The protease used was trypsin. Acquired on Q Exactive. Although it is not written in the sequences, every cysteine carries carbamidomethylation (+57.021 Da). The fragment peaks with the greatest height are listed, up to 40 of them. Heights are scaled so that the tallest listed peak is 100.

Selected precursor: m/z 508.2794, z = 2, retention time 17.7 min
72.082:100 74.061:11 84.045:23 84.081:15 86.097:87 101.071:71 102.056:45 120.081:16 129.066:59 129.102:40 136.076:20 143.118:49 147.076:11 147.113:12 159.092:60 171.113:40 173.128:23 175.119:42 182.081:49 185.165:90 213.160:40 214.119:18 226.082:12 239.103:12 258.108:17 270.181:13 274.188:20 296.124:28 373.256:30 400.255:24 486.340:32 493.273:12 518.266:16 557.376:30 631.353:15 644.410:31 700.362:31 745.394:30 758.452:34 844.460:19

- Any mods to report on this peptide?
  No, none to report.

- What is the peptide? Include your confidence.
  1. GAENSALVVR: 99%

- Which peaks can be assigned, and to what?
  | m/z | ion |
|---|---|
| 72.082 | imm. V |
| 84.045 | imm. E-H2O |
| 86.097 | imm. L/I |
| 101.071 | a2 |
| 102.056 | imm. E |
| 129.066 | b2 |
| 175.119 | y1 |
| 185.165 | int(LV-CO) |
| 213.160 | int(LV) |
| 258.108 | b3 |
| 274.188 | y2 |
| 373.256 | y3 |
| 486.340 | y4 |
| 557.376 | y5 |
| 644.410 | y6 |
| 758.452 | y7 |

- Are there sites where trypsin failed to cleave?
  No missed cleavages.

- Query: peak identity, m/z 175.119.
  The peak at m/z 175.119 is assigned to y1, which represents the last residue (R), charge 1+.

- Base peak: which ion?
  m/z 72.082: imm. V, the immonium ion of valine.